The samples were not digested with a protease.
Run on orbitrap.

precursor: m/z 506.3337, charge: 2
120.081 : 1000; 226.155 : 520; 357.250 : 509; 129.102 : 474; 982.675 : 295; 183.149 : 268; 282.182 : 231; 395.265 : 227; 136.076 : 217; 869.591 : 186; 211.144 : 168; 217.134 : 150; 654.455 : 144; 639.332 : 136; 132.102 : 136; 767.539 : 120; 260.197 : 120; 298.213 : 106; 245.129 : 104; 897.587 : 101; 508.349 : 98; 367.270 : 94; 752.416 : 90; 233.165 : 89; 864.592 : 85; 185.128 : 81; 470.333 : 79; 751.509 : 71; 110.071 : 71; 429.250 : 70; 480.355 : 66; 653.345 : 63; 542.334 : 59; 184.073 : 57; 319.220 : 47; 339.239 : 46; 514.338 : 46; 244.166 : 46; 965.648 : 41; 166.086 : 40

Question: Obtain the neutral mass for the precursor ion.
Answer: 1010.653 Da, where the mass equals 2 times (m/z − 1.00728).

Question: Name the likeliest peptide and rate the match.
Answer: {"FPLALLPKI": "99%"}

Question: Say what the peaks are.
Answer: 120.081 (imm(F)); 132.102 (y1); 183.149 (int PL-CO); 185.128 (int LA); 211.144 (int PL); 217.134 (a2); 226.155 (int PK); 245.129 (b2); 260.197 (y2); 282.182 (int PLA); 298.213 (int LAL); 319.220 (y6-NH3 2+); 339.239 (y3-H2O); 357.250 (y3); 395.265 (int PLAL); 429.250 (b4); 470.333 (y4); 508.349 (int PLALL); 514.338 (a5); 542.334 (b5); 654.455 (y6); 767.539 (y7); 864.592 (y8)

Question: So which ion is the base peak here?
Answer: m/z 120.081 is assigned as imm(F), that is, the immonium ion of phenylalanine.

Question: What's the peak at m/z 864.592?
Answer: You are looking at y8 at m/z 864.592, which corresponds to the last 8 residues (PLALLPKI), charge 1+.

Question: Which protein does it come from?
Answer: Solute carrier family 38 member 6 (SLC38A6, Q8IZM9), residues 180 to 188.